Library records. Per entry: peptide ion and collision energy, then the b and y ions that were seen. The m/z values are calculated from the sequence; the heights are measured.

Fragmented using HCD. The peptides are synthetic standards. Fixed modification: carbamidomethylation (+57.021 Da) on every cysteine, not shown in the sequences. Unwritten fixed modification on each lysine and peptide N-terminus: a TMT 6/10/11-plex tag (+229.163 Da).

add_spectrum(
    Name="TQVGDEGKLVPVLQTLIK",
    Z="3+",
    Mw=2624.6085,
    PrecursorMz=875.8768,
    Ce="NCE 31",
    mz_array=[331.218, 376.276, 459.276, 489.360, 558.345, 570.881, 602.444, 637.361, 693.903, 703.492, 730.393, 743.438, 791.964, 831.550, 841.498, 859.436, 884.097, 898.040, 944.634, 948.619, 962.069, 1012.593, 1034.643, 1069.135, 1084.177, 1125.677, 1140.755, 1148.206, 1239.824, 1352.908, 1386.799, 1485.868],
    intensity_array=[3, 13, 3, 9, 3, 6, 5, 8, 22, 8, 10, 100, 2, 8, 14, 3, 6, 11, 8, 13, 8, 7, 5, 7, 3, 6, 47, 3, 5, 2, 2, 5],
    ion=["b1", "y1", "b2", "y2", "b3", "y8^2", "y3", "b8^2", "b9^2", "y4", "b5", "b10^2", "b11^2", "y5", "b12^2", "b6", "y12^2", "b13^2", "y6", "y13^2", "b14^2", "b15^2", "y15^2", "b16^2", "y16^2", "b17^2", "y8", "y17^2", "y9", "y10", "b9", "b10"]
)

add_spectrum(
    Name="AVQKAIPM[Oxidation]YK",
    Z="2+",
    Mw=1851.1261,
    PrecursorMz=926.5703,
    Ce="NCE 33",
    mz_array=[301.207, 376.276, 400.276, 528.334, 535.360, 539.339, 776.470, 783.427, 885.592, 896.511, 956.629, 1069.713],
    intensity_array=[16, 25, 20, 16, 15, 12, 10, 72, 33, 10, 53, 100],
    ion=["b1", "y1", "b2", "b3", "b6^2", "y2", "y9^2", "y4", "b4", "y5", "b5", "b6"]
)

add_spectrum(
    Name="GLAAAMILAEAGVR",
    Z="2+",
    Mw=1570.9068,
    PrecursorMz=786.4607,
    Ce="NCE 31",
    mz_array=[175.119, 274.187, 287.192, 331.209, 400.276, 402.246, 471.313, 531.289, 542.350, 602.326, 613.387, 715.410, 744.428, 828.494, 857.512, 959.534, 970.596, 1030.571, 1041.633, 1101.609, 1170.675, 1172.646, 1241.713, 1285.730, 1298.734, 1397.802],
    intensity_array=[78, 7, 37, 7, 78, 100, 67, 7, 52, 19, 51, 27, 57, 25, 51, 27, 32, 32, 21, 28, 35, 44, 7, 8, 12, 7],
    ion=["y1", "y2", "b1", "y3", "b2", "y4", "b3", "y5", "b4", "y6", "b5", "y7", "b6", "y8", "b7", "y9", "b8", "y10", "b9", "y11", "b10", "y12", "b11", "y13", "b12", "b13"]
)

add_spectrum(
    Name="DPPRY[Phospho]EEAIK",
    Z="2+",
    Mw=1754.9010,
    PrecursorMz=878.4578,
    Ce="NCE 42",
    mz_array=[345.197, 376.276, 442.250, 489.360, 560.397, 609.310, 657.836, 689.440, 706.363, 818.482, 1061.512, 1411.718],
    intensity_array=[44, 37, 2, 10, 11, 8, 25, 6, 100, 3, 4, 5],
    ion=["b1", "y1", "b2", "y2", "y3", "y7^2", "y8^2", "y4", "y9^2", "y5", "y6", "y9"]
)

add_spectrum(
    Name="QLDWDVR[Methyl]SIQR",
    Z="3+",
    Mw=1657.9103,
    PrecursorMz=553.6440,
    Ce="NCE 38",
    mz_array=[175.119, 303.178, 337.209, 358.229, 386.743, 416.262, 471.313, 503.294, 537.296, 586.340, 622.335, 651.352, 678.877, 742.907, 772.419, 887.446],
    intensity_array=[14, 1, 1, 9, 100, 2, 5, 10, 11, 22, 2, 1, 2, 2, 2, 22],
    ion=["y1", "y2", "y5^2", "b1", "y6^2", "y3", "b2", "y4", "y8^2", "b3", "b8^2", "y10^2", "b9^2", "b10^2", "b4", "b5"]
)

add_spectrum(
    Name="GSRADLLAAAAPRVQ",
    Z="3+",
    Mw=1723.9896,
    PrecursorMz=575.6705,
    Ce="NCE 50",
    mz_array=[147.076, 246.145, 265.666, 287.192, 358.698, 374.224, 402.246, 415.240, 471.782, 499.299, 507.301, 542.819, 570.336, 578.338, 641.373, 712.410, 716.389, 783.447, 829.473, 896.531, 1009.615],
    intensity_array=[7, 3, 19, 13, 100, 8, 4, 15, 18, 19, 41, 28, 8, 16, 8, 12, 12, 21, 4, 7, 4],
    ion=["y1", "y2", "b3^2", "b1", "b5^2", "b2", "y3", "b6^2", "b7^2", "y4", "b8^2", "b9^2", "y5", "b10^2", "y6", "y7", "b5", "y8", "b6", "y9", "y10"]
)

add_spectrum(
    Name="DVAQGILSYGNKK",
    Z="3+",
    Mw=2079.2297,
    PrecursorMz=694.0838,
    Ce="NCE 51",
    mz_array=[345.197, 376.276, 444.266, 515.303, 643.361, 700.383, 733.534, 813.467, 904.598, 926.551],
    intensity_array=[100, 13, 44, 37, 24, 36, 2, 7, 2, 1],
    ion=["b1", "y1", "b2", "b3", "b4", "b5", "y2", "b6", "y4", "b7"]
)

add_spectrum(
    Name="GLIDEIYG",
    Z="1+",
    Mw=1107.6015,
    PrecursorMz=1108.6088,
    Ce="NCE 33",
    mz_array=[287.192, 400.276, 513.360, 628.387, 757.429, 870.513, 1033.577],
    intensity_array=[13, 42, 25, 87, 100, 45, 14],
    ion=["b1", "b2", "b3", "b4", "b5", "b6", "b7"]
)

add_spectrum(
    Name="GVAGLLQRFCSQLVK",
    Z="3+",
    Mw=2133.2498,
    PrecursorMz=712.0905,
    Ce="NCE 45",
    mz_array=[287.192, 376.276, 386.260, 457.297, 475.344, 512.827, 514.319, 586.361, 588.428, 627.403, 633.863, 666.376, 697.892, 709.892, 716.487, 740.487, 754.434, 773.922, 803.519, 830.464, 839.487, 868.545, 875.006, 879.998, 924.540, 963.549, 1024.646, 1110.618, 1266.719, 1418.778, 1659.920, 1749.004],
    intensity_array=[54, 87, 42, 30, 46, 7, 84, 2, 26, 100, 1, 3, 1, 5, 8, 49, 2, 22, 14, 8, 4, 23, 2, 3, 1, 10, 1, 9, 1, 2, 1, 4],
    ion=["b1", "y1", "b2", "b3", "y2", "b8^2", "b4", "b9^2", "y3", "b5", "y8^2", "b10^2", "y9^2", "b11^2", "y4", "b6", "y10^2", "b12^2", "y5", "b13^2", "y12^2", "b7", "y13^2", "b14^2", "y14^2", "y6", "b8", "y7", "y8", "b11", "b13", "y13"]
)